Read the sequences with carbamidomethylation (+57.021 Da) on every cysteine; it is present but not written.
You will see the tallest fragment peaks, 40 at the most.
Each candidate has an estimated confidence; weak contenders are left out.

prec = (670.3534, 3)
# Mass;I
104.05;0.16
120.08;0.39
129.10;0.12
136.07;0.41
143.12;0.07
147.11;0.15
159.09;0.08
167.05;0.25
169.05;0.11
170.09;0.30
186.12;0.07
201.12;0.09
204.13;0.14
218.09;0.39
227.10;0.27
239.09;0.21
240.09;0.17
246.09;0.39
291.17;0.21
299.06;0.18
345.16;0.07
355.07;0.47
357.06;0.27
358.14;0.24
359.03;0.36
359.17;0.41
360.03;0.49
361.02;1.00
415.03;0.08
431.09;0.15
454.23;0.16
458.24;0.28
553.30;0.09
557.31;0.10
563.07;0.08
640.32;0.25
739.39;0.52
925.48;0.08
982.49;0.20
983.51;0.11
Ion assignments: 104.05 (imm. M) | 129.10 (y1-H2O) | 136.07 (imm. Y) | 147.11 (y1) | 186.12 (y2-H2O) | 204.13 (y2) | 218.09 (a2) | 246.09 (b2) | 291.17 (y3) | 345.16 (b3) | 454.23 (y4) | 458.24 (b4) | 553.30 (y5) | 557.31 (b5)
Possible sequences:
* NMVIVPEM(ox)IGSVIGVYSGK - very high, 99%
Mods: oxidation on M8
Calculated mass: 2008.0373 Da
Share of listed intensity explained: 29%
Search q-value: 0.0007
Source protein: Ribosomal 40S subunit protein S15 (DASC09_034360, A0AAV5QNA9)
Neutral mass: 2008.038 Da

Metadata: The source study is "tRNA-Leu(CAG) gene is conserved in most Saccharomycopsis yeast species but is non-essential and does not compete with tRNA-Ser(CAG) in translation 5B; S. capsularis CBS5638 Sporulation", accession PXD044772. The sample material stems from Saccharomycopsis capsularis. Sample details: strain: CBS5638; material: cells; treatment: sporulation; time: 24 days; medium: YM agar. The proteins were cleaved with trypsin. The mass spectrometer used for acquisition was Q Exactive. The software merged each recognised isotope cluster into one peak at charge 1.